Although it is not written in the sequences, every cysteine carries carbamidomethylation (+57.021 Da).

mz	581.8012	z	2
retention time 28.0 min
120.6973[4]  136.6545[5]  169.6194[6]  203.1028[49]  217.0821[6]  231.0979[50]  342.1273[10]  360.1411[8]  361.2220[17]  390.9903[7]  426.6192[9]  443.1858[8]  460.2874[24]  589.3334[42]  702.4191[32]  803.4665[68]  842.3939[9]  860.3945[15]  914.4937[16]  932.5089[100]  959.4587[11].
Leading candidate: TEETLEVVSR
Reliability: very strong, 99%
Monoisotopic mass: 1161.5877 Da | Error: +0.1 ppm | Explained intensity: 85% | Cleavages seen: 6 of 9 | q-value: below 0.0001 | Protein match: Bifunctional phosphoglucose/phosphomannose isomerase (FEAC_12120, A0A0D8FVD4) | Observed mass: 1161.588 Da
Explained peaks:
120.6973[4] [unknown]  136.6545[5] [unknown]  169.6194[6] [unknown]  203.1028[49] [a2]  217.0821[6] [unknown]  231.0979[50] [b2]  342.1273[10] [b3-H2O]  360.1411[8] [b3]  361.2220[17] [y3]  390.9903[7] [unknown]  426.6192[9] [unknown]  443.1858[8] [b4-H2O]  460.2874[24] [y4]  589.3334[42] [y5]  702.4191[32] [y6]  803.4665[68] [y7]  842.3939[9] [unknown]  860.3945[15] [unknown]  914.4937[16] [y8-H2O]  932.5089[100] [y8]  959.4587[11] [unknown].

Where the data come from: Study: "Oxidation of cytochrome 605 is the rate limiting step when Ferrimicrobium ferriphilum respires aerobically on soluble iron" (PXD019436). Sample origin: Ferrimicrobium acidiphilum DSM 19497. Sample details: strain: DSM 19497; material: cells. Enzyme: trypsin. Spectra were acquired by HCD fragmentation; the instrument was Orbitrap Fusion.